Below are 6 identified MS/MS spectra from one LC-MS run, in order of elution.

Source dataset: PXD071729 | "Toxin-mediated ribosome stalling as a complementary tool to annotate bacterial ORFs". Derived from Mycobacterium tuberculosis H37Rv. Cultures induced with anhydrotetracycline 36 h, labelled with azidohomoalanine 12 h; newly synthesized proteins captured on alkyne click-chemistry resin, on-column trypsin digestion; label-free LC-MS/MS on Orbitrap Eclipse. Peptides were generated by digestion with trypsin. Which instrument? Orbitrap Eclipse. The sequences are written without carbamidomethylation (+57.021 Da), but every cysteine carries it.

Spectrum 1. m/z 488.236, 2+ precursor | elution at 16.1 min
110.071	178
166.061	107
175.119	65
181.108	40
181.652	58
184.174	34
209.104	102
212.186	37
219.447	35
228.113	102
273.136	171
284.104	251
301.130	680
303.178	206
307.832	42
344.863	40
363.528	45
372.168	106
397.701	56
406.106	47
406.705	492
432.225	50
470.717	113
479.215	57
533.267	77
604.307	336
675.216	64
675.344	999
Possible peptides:
#1 YHAATEQR (99%)
Molecular formula: C41H62N14O14
Calculated monoisotopic mass: 974.4570 Da
Bond coverage: 7 of 7
Measured neutral mass: 974.457 Da
Stretches of unproven order: none
Peak assignments:
* 675.34 = y6
* 301.13 = b2
* 406.71 = y7^2
* 604.31 = y5
* 303.18 = y2
* 110.07 = immonium H
* 273.14 = a2
* 372.17 = b3
* 209.10 = internal HA
* 533.27 = y4
* 175.12 = y1
* 397.70 = y7-18^2
* 432.23 = y3
* 181.11 = internal HA-28

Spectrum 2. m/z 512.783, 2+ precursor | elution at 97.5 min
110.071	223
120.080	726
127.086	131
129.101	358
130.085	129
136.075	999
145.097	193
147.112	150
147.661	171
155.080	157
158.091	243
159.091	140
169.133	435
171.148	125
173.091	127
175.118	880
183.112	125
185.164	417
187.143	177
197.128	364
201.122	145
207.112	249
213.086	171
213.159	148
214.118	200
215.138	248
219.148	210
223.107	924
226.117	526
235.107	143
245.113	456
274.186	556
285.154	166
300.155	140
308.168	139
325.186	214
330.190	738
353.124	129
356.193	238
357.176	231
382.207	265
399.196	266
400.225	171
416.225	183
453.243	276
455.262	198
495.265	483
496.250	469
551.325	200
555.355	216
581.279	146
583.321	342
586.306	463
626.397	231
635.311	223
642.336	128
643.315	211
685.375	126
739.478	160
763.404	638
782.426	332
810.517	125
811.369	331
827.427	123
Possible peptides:
#1 LEPVWGPAR (90%)
Molecular formula: C48H73N13O12
Calculated monoisotopic mass: 1023.5502 Da
Bond coverage: 5 of 8
Measured neutral mass: 1023.551 Da
Stretches of unproven order: L1-E2, G6-A8
Peak assignments:
* 175.12 = y1
* 586.31 = y5
* 782.43 = y7
* 215.14 = a2
* 158.09 = y1-17
* 400.23 = y4
* 159.09 = immonium W
* 685.38 = y6
Probable co-eluting peptide: VNAIAPGLIR, charge 2, m/z 512.32; its peaks: b2 214.12, b3 285.15, y5 555.36, y6 626.40, y7 739.48, y8 810.52

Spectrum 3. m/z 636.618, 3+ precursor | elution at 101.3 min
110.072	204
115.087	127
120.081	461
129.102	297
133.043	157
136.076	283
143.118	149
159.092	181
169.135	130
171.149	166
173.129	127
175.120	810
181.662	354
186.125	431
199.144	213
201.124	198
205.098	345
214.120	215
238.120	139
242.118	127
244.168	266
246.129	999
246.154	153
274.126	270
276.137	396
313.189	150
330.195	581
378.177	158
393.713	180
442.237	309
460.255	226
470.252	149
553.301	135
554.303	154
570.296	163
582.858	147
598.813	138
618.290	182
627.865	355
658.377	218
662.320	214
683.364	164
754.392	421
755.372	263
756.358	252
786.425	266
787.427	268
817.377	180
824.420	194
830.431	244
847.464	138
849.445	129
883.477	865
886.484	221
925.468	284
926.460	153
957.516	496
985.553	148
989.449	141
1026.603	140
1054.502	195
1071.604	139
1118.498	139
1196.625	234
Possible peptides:
#1 CIATSAWETAEAM(ox)HASR (90%)
Molecular formula: C78H122N24O28S2
Calculated monoisotopic mass: 1906.8302 Da
Bond coverage: 6 of 16
Measured neutral mass: 1906.832 Da
Stretches of unproven order: C1-I2, A3-W7, T9-A10, E11-M13, H14-S16
Peak assignments:
* 246.13 = a2
* 175.12 = y1
* 274.13 = b2
* 110.07 = immonium H
* 1054.50 = y10-64
* 159.09 = immonium W
* 817.38 = y7
* 133.04 = a1
* 470.25 = y4
* 989.45 = y9
* 1118.50 = y10

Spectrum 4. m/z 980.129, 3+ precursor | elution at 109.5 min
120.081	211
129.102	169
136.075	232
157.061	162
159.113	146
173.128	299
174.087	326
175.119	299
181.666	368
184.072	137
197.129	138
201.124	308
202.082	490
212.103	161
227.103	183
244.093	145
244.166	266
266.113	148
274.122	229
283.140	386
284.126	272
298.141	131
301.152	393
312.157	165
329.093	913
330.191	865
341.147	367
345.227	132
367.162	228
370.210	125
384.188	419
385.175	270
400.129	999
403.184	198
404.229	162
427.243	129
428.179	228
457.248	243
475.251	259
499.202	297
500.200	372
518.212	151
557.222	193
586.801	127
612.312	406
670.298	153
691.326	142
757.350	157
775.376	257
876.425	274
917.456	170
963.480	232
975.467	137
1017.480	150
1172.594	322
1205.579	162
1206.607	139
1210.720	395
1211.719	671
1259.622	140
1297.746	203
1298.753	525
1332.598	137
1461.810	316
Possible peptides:
#1 NSVTVDSVDTIEAAGFNNEVTYHSGSPK (90%)
Molecular formula: C125H192N34O48
Calculated monoisotopic mass: 2937.3628 Da
Bond coverage: 7 of 27
Measured neutral mass: 2937.365 Da
Stretches of unproven order: N1-S2, T4-V20, S24-S26, P27-K28
Peak assignments:
* 202.08 = b2
* 384.19 = b4-18
* 612.31 = y6
* 301.15 = b3
* 283.14 = b3-18
* 174.09 = a2
* 876.43 = y8
* 284.13 = b3-17
* 385.18 = b4-17
* 244.17 = y2
* 475.25 = y5
* 775.38 = y7
* 136.08 = immonium Y
* 120.08 = immonium F
* 403.18 = internal TVDS
* 129.10 = y1-18
* 184.07 = b2-18
* 370.21 = y4-18

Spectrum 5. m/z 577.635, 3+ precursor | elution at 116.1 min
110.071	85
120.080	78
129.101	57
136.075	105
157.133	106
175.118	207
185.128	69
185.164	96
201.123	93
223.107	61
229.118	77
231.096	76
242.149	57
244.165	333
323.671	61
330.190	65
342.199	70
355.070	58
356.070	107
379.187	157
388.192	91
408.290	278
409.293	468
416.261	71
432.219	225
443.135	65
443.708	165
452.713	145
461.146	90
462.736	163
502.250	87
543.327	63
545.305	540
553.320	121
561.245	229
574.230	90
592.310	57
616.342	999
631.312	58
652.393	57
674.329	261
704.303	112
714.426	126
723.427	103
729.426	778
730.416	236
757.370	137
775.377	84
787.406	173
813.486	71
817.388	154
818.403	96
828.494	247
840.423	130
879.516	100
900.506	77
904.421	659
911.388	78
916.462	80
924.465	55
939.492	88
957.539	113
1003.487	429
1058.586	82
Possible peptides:
#1 LTTSPMLAVLQCGDPK (90%)
Molecular formula: C74H127N19O24S2
Calculated monoisotopic mass: 1729.8743 Da
Bond coverage: 5 of 15
Measured neutral mass: 1729.883 Da
Stretches of unproven order: L1-M6, L7-A8, Q11-D14, P15-K16
Peak assignments:
* 244.17 = y2
* 817.39 = y7
* 704.30 = y6
* 916.46 = y8
* 631.31 = b6
* 129.10 = y1-18
Probable co-eluting peptide: M(ox)RQEITEVIALQER, charge 3, m/z 577.97; its peaks: y1 175.12, y3 432.22, y4 545.31, b4 561.25, y5 616.34, b5 674.33, y6 729.43, b6 775.38, y7 828.49, b7 904.42, y8 957.54, b8 1003.49, y9 1058.59

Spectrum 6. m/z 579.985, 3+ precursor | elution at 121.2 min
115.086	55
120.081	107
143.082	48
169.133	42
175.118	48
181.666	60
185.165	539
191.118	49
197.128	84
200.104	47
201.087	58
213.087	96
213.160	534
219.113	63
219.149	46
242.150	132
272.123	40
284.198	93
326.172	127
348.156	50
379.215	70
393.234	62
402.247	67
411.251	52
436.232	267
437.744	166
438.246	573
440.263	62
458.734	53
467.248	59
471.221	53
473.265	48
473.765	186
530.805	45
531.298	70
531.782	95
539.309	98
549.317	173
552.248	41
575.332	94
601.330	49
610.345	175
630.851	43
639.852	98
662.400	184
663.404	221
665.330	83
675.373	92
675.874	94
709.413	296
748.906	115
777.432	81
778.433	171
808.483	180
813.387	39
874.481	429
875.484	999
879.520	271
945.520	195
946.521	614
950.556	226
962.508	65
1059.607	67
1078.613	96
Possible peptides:
#1 AAVFAEAQAAVVAHGVAR (99%)
Molecular formula: C77H124N24O22
Calculated monoisotopic mass: 1736.9322 Da
Bond coverage: 14 of 17
Measured neutral mass: 1736.933 Da
Stretches of unproven order: G15-A17
Peak assignments:
* 709.41 = y7
* 879.52 = y9
* 950.56 = y10
* 808.48 = y8
* 610.35 = y6
* 242.15 = b3
* 748.91 = y15^2
* 120.08 = immonium F
* 639.85 = y13^2
* 539.31 = y5
* 1078.61 = y11
* 675.87 = y14^2 13C
* 575.33 = y12^2
* 675.37 = y14^2
* 531.30 = y11-17^2
* 402.25 = y4
* 440.26 = y9^2
* 115.09 = a2
* 348.16 = internal FAE
* 143.08 = b2
* 175.12 = y1
* 630.85 = y13-18^2
* 272.12 = internal AEA
Probable co-eluting peptide: VLAPDLIGFGR, charge 2, m/z 579.34; its peaks: b2 213.16, b3 284.20, y4 436.23, y5 549.32, y6 662.40, y7 777.43, y8 874.48, y9 945.52